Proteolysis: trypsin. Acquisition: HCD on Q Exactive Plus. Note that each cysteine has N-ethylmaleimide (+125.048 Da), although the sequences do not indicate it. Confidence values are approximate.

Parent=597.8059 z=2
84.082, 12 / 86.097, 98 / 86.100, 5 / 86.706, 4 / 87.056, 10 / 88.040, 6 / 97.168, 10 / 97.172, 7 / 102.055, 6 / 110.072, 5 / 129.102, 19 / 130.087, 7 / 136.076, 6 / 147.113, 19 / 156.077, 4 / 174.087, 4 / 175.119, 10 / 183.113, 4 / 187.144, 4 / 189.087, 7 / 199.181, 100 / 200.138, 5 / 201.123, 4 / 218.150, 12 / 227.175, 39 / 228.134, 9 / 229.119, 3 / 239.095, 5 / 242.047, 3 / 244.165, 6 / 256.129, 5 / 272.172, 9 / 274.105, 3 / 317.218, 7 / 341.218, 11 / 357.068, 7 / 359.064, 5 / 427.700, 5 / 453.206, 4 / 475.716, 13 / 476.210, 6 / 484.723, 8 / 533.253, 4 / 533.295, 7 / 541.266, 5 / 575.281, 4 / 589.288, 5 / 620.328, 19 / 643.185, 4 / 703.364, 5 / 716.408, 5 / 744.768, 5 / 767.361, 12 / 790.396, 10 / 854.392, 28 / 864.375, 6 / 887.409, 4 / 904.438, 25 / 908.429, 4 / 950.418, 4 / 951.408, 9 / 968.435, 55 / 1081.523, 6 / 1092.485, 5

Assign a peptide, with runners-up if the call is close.
LLNSM[+15.9949]STDVAK
Probability: 0.99
Other contenders: n/a

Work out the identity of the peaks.
84.082 imm. K-NH3, 86.097 imm. L/I, 87.056 imm. N, 88.040 imm. D, 129.102 y1-H2O, 130.087 y1-NH3, 147.113 y1, 189.087 int(ST), 199.181 a2, 200.138 y2-H2O, 201.123 y2-NH3, 218.150 y2, 227.175 b2, 228.134 int(LN), 317.218 y3, 341.218 b3, 427.700 y8^2, 475.716 y9-H2O^2, 476.210 y9-NH3^2, 484.723 y9^2, 533.295 y5, 541.266 y10^2, 575.281 b5, 589.288 prec-NH3^2, 620.328 y6, 703.364 y7-CH4SO, 767.361 y7, 790.396 y8-CH4SO, 854.392 y8, 904.438 y9-CH4SO, 950.418 y9-H2O, 951.408 y9-NH3, 968.435 y9, 1081.523 y10

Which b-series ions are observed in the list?
b2, b3 and b5.